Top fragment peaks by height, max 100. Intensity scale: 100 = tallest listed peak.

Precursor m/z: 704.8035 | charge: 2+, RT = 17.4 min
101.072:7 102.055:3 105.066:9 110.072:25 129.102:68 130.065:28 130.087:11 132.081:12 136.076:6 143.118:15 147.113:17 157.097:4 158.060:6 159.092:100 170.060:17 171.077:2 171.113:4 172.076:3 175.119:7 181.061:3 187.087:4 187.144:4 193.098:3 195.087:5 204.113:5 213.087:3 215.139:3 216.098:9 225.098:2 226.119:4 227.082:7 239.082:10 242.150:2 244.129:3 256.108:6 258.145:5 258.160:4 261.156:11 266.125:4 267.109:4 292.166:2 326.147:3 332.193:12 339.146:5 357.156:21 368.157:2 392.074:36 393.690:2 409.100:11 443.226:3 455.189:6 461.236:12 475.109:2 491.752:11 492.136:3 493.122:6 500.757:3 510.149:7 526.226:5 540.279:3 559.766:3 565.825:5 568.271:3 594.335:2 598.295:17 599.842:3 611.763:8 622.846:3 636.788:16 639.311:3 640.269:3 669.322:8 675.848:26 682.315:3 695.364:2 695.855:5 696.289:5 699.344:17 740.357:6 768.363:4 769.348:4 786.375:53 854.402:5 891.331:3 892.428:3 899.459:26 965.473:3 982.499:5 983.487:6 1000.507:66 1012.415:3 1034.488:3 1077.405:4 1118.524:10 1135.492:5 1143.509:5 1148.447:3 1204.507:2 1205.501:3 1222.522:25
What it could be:
  WC(+119.00)TISTHEANK (90%)
Monoisotopic mass: 1407.5911 Da
Mass error: +0.9 ppm
Share of listed intensity explained: 59%
Cleavages seen: 10 of 10
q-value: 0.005
Source protein: Serotransferrin (TF, Q29443)
Protein positions: 27-37
Protein's organism: Bos taurus
Observed mass: 1407.592 Da
Order not shown by the fragments: none
Annotation: 102.055 (Imm-E) | 110.072 (Imm-H) | 129.102 (y1-H2O) | 130.087 (y1-NH3) | 147.113 (y1) | 159.092 (Imm-W) | 187.144 (TI-CO internal) | 215.139 (TI internal) | 244.129 (y2-NH3) | 261.156 (y2) | 267.109 (HE internal) | 326.147 (STH internal) | 332.193 (y3) | 368.157 (THE internal) | 393.690 (y7(2+)) | 409.100 (b2) | 443.226 (y4-H2O) | 455.189 (STHE internal) | 461.236 (y4) | 491.752 (y9-H2O(2+)) | 492.136 (b3-H2O) | 500.757 (y9(2+)) | 510.149 (b3) | 598.295 (y5) | 611.763 (y10(2+)) | 682.315 (y6-NH3) | 696.289 (parent-NH3(2+)) | 699.344 (y6) | 768.363 (y7-H2O) | 769.348 (y7-NH3) | 786.375 (y7) | 899.459 (y8) | 982.499 (y9-H2O) | 983.487 (y9-NH3) | 1000.507 (y9) | 1077.405 (b8) | 1148.447 (b9) | 1204.507 (y10-H2O) | 1205.501 (y10-NH3) | 1222.522 (y10)

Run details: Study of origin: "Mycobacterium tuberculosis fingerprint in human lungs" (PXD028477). Species in the dataset: Homo sapiens and Mycobacterium tuberculosis H37Rv. Sample conditions: material: exhaled breath condensate; extract: total protein, trypsin digest. Proteins were proteolysed with trypsin. The mass spectrometer was Q Exactive HF-X.